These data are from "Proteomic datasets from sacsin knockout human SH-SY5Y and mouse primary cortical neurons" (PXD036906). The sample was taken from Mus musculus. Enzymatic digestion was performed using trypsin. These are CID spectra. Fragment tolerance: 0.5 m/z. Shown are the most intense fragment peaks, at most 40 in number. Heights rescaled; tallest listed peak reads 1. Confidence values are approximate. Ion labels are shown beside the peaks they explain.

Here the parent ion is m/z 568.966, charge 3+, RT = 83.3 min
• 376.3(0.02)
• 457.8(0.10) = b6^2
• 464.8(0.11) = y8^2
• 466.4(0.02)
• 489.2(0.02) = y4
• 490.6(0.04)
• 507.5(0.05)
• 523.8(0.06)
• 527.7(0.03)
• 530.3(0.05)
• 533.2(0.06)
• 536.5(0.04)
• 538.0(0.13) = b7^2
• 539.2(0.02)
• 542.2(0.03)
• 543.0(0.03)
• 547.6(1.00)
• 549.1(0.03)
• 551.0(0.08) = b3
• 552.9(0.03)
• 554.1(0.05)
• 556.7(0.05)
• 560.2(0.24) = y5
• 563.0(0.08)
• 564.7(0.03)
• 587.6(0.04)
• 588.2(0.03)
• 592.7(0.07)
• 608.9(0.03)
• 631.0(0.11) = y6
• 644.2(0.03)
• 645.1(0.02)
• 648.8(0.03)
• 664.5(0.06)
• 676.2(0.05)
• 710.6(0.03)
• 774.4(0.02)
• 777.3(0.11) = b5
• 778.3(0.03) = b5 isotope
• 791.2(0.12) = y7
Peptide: (+229.16)-GYTLLHC(+57.02)AAAWGR (0.99)
Modified residues: a TMT 6/10/11-plex tag on the N-terminus and carbamidomethylation on C7
Intensity explained: 33%
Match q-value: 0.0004
Residues whose order the peaks leave open: G1-T3, A10-R13